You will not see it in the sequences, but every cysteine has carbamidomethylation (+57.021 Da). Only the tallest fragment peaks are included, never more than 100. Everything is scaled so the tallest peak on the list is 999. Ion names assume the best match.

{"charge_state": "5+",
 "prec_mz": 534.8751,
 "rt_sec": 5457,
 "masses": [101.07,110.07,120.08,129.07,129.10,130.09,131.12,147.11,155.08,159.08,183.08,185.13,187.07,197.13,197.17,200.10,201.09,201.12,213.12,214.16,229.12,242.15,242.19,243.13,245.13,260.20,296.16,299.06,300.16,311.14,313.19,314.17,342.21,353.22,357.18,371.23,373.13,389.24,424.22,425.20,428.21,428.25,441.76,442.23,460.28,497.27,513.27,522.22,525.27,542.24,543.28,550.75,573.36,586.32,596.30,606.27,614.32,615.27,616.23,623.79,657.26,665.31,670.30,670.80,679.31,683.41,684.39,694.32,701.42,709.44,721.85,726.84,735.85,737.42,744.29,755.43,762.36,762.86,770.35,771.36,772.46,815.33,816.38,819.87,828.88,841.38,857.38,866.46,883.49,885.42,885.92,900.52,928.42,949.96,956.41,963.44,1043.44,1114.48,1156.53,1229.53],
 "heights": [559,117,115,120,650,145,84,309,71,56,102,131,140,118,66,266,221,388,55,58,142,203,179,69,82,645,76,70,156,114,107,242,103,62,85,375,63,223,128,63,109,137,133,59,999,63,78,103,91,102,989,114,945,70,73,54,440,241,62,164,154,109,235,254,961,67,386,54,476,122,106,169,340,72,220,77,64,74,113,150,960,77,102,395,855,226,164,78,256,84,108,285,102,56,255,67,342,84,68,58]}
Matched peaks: {"y1+ +K": 147.11, "y2+ +L": 260.20, "y3+ +E": 389.24, "y4+ +A": 460.28, "y5+ +I": 573.36, "y6+ +Q": 701.42, "y7+ +A": 772.46, "y8+ +Q": 900.52, "b2+ +KL": 242.19, "b3+ +E": 371.23, "b4+ +G": 428.25, "b5+ +D": 543.28, "b6+ +A": 614.32, "b8+ +SD": 816.38, "b9+ +F": 963.44, "b10++ +H": 550.75, "b11++ +E": 615.27, "b12++ +Q": 679.31, "b13++ +I": 735.85, "b14++ +A": 771.36, "b15++ +D": 828.88, "b16++ +L": 885.42, "y1-H2O+": 129.10, "y1-NH3+": 130.09, "y6-H2O+": 683.41, "y6-NH3+": 684.39, "y6-H2O++": 342.21, "y7-NH3+": 755.43, "y8-NH3+": 883.49, "y8-H2O++": 441.76, "b3-H2O+": 353.22, "b5-H2O+": 525.27, "b6-H2O+": 596.30, "b10-NH3++": 542.24, "b11-H2O++": 606.27, "b12-H2O++": 670.30, "b13-H2O++": 726.84, "b14-H2O++": 762.36, "b14-NH3++": 762.86, "b15-H2O++": 819.87, "a6+": 586.32, "int. AS": 159.08, "int. AE-H2O": 183.08, "int. IA": 185.13, "int. EG": 187.07, "int. QA": 200.10, "int. AE": 201.09, "int. DL-CO": 201.12, "int. QI-CO": 214.16, "int. DL": 229.12, "int. QI": 242.15, "int. LE": 243.13, "int. IAE-H2O": 296.16, "int. LEG": 300.16, "int. QIA": 313.19, "int. IAE": 314.17, "int. DLQ": 357.18, "int. EGDA": 373.13, "int. QIAD": 428.21, "int. EQIA": 442.23, "imm Q": 101.07, "imm H": 110.07, "imm F": 120.08, "b12-H2O++ isotope": 670.80, "b16++ isotope": 885.92}
Call: KLEGDASDFHEQIADLQAQIAELK at M+1, 90%
Mods: none | Chemical formula: C116H185N31O41 | Matched intensity: 81% | Protein match: Myosin-11 (MYH11, P35749) | Protein positions: 1059-1082 | Taxon: Homo sapiens | Precursor neutral mass: 2669.339 Da (M+1 peak) | Order taken from the database: K1-L2, S7-D8

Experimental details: Sample species: Homo sapiens. Conditions of this sample: material: kidney tissue; method: LC-MS/MS, Q Exactive HF. Enzyme used for proteolysis: trypsin. Fragmentation = HCD.